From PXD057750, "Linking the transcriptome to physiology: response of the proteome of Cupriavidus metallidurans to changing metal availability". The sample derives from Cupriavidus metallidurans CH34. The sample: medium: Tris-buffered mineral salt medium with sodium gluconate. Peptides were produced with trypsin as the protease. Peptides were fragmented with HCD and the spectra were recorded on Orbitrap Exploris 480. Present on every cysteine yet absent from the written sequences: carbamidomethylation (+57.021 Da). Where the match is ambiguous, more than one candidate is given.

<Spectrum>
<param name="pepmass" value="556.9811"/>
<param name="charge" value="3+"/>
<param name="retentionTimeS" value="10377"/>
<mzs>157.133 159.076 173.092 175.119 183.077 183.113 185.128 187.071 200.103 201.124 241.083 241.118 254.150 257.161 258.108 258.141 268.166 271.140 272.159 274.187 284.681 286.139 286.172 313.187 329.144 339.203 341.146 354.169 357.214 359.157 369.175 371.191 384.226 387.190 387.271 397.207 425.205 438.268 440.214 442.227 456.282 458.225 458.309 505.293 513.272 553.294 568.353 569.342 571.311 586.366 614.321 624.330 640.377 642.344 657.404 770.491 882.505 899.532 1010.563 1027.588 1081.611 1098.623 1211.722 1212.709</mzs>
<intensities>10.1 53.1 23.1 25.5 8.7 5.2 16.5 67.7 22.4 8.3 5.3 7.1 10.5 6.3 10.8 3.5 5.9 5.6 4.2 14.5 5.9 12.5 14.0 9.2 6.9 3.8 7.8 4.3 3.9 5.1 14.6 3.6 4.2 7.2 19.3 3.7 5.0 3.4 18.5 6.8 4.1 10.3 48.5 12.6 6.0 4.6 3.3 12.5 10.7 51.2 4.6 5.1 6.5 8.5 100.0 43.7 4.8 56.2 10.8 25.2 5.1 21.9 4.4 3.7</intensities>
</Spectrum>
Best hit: DAVTALAQELAQAIVR
Conf.: very strong
Calculated monoisotopic mass: 1667.9206 Da | Error: +0.5 ppm | Explained intensity: 89% | Bond coverage: 14 of 15 | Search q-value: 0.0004 | Precursor neutral mass: 1667.921 Da | Stretches of unproven order: D1-A2
Peak annotations: 175.119 y1 | 274.187 y2 | 387.271 y3 | 458.309 y4 | 586.366 y5 | 657.404 y6 | 770.491 y7 | 899.532 y8 | 1027.588 y9 | 1098.623 y10 | 1211.722 y11 | 187.071 b2 | 286.139 b3 | 387.190 b4 | 458.225 b5 | 571.311 b6 | 642.344 b7 | 257.161 y2-NH3 | 569.342 y5-NH3 | 640.377 y6-NH3 | 882.505 y8-NH3 | 1010.563 y9-NH3 | 505.293 y9-H2O++ | 369.175 b4-H2O | 440.214 b5-H2O | 553.294 b6-H2O | 624.330 b7-H2O | 159.076 a2 | 258.141 a3 | 157.133 int(AL-CO) | 173.092 int(TA) | 183.113 int(VT-H2O) | 185.128 int(AL) | 200.103 int(AQ) | 201.124 int(VT) | 254.150 int(AVT-H2O) | 258.108 int(QE) | 271.140 int(AQA) | 272.159 int(AVT) | 313.187 int(LAQ) | 329.144 int(AQE) | 357.214 int(TALA) | 371.191 int(QEL) | 384.226 int(ALAQ) | 442.227 int(LAQE)